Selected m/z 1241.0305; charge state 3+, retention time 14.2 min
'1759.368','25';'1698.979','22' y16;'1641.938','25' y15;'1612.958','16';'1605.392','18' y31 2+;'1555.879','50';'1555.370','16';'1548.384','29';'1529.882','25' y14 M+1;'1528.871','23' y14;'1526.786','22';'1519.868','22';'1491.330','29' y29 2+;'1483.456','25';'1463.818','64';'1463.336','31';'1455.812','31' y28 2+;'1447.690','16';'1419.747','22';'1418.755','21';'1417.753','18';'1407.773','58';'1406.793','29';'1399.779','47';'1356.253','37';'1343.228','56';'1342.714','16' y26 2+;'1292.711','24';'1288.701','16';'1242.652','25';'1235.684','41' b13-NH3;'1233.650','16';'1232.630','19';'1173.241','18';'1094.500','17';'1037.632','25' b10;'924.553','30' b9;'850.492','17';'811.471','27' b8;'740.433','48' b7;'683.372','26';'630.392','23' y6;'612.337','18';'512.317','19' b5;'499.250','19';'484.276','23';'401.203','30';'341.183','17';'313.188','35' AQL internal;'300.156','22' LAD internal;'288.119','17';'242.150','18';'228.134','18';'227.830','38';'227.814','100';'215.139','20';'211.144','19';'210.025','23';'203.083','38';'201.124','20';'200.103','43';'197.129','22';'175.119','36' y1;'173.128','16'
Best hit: KAQLADIAILTGGQVVSEEVGLKLDNVTLDLLGTAR
Conf.: moderate
Not ruled out: AQLADIAILTGGQVVSEEVGLKLDNVTLDLLGTARK, very weak
More than one sequence is compatible with the scan.

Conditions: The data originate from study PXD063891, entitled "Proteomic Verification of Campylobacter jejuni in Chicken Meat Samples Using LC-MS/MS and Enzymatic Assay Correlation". Conditions of this sample: material: bacterial colonies isolated from retail chicken meat; medium: selective agar, microaerobic, 37 °C; extract: whole-cell lysate, in-gel trypsin digest. Proteins were subjected to digestion with trypsin. MS instrument: Orbitrap Exploris 240.